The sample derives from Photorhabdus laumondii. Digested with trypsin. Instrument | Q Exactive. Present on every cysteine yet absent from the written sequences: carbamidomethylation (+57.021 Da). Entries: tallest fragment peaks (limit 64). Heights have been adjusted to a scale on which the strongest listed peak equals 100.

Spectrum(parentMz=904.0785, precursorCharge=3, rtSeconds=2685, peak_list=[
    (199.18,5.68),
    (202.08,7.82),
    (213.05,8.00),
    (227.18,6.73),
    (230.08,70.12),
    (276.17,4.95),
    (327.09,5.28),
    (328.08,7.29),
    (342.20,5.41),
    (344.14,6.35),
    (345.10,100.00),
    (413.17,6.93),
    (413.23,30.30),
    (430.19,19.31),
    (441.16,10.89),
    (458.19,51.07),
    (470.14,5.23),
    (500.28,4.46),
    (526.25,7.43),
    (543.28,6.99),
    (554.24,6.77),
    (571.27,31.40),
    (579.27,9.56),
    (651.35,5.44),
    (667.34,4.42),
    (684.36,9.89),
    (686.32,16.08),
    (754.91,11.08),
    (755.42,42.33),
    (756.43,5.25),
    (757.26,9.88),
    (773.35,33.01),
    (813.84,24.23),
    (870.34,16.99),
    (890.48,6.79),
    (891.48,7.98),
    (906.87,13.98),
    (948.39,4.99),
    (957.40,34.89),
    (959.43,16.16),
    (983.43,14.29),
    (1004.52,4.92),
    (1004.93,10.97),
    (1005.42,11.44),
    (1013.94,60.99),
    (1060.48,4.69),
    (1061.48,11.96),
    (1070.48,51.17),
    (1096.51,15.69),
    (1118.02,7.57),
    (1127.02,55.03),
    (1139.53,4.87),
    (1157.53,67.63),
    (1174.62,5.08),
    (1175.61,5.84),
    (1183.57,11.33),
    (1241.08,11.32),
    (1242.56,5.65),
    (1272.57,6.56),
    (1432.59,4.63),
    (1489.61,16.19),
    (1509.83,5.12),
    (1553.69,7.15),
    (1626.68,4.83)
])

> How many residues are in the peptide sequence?
Residue count: 24.

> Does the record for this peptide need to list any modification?
No.

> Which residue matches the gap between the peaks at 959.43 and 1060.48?
The gap is 101.05, which matches threonine (T), residue mass 101.05.

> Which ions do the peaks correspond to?
- 276.17: y(2)
- 413.23: y(3)
- 686.32: y(6)
- 773.35: y(7)
- 959.43: y(8)
- 1060.48: y(9)
- 1157.53: y(10)
- 579.27: y(10)++
- 1272.57: y(11)
- 1432.59: y(12)
- 1489.61: y(13)
- 1626.68: y(14)
- 813.84: y(14)++
- 906.87: y(16)++
- 957.40: y(17)++
- 1013.94: y(18)++
- 1070.48: y(19)++
- 1127.02: y(20)++
- 1183.57: y(21)++
- 1241.08: y(22)++
- 230.08: b(2)
- 345.10: b(3)
- 458.19: b(4)
- 571.27: b(5)
- 684.36: b(6)
- 1553.69: b(14)
- 1139.53: y(10)-H2O
- 948.39: y(17)-H2O++
- 1004.93: y(18)-H2O++
- 1005.42: y(18)-NH3++
- 1061.48: y(19)-H2O++
- 1118.02: y(20)-H2O++
- 213.05: b(2)-NH3
- 327.09: b(3)-H2O
- 328.08: b(3)-NH3
- 441.16: b(4)-NH3
- 554.24: b(5)-NH3
- 667.34: b(6)-NH3
- 202.08: a(2)
- 430.19: a(4)
- 543.28: a(5)
- 199.18: IL-CO internal
- 227.18: IL internal
- 342.20: DIL internal
- 344.14: DDI internal
- 470.14: DHGC internal

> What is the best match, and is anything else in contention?
1) NDDILILTADHGCDPTWSGTDHTR 0.99

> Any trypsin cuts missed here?
No, none.

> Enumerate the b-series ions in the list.
b2, b3, b4, b5, b6 and b14.